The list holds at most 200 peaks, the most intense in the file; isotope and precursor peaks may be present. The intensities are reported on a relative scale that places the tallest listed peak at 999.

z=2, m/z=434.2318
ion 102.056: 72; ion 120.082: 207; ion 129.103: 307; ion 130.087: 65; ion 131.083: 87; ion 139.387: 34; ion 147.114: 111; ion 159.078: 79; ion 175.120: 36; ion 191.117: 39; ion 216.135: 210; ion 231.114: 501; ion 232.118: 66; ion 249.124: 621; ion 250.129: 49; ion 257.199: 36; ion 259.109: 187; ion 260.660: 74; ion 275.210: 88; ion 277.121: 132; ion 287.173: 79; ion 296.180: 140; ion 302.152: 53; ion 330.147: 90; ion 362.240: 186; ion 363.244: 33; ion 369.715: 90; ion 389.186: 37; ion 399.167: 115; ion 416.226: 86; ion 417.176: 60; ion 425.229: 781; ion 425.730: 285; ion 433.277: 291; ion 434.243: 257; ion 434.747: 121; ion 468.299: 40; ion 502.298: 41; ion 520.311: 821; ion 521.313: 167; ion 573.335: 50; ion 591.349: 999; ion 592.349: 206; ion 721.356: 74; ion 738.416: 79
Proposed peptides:
  EFASASKK, probability 90%
Modifications: none; Calculated mass: 866.4498 Da; Precursor error: -0.8 ppm; Bond coverage: 6 of 7; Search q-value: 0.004; Cleavage: one end was not made by the enzyme
Fragment ions: a1 at 102.056 | immonium F at 120.082 | y1-H2O at 129.103 | y1-NH3 at 130.087 | int. AS-CO at 131.083 | y1 at 147.114 | int. AS at 159.078 | int. SK at 216.135 | a2 at 249.124 | a2 M+1 at 250.129 | y2-H2O at 257.199 | b2-H2O at 259.109 | y5²⁺ at 260.660 | y2 at 275.210 | b2 at 277.121 | y6-H2O²⁺ at 287.173 | y6²⁺ at 296.180 | b3-H2O at 330.147 | y3 at 362.240 | y3 M+1 at 363.244 | y7²⁺ at 369.715 | b4-H2O at 417.176 | precursor-H2O²⁺ at 425.229 | precursor-H2O²⁺ M+1 at 425.730 | y5-H2O at 502.298 | y5 at 520.311 | y5 M+1 at 521.313 | y6-H2O at 573.335 | y6 at 591.349 | y6 M+1 at 592.349 | b7 at 721.356 | y7 at 738.416

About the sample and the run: The sample was taken from Desulfofundulus sp. TPOSR. Recorded for this sample: strain: TPOSR (DSM 110707); genome: GCF_011393055.1; material: cells; treatment: lactate (20 mM) as electron donor; time: mid-exponential phase. Proteins were cut into peptides with trypsin. Fragmentation was carried out by HCD, with Orbitrap Exploris 480 as the instrument.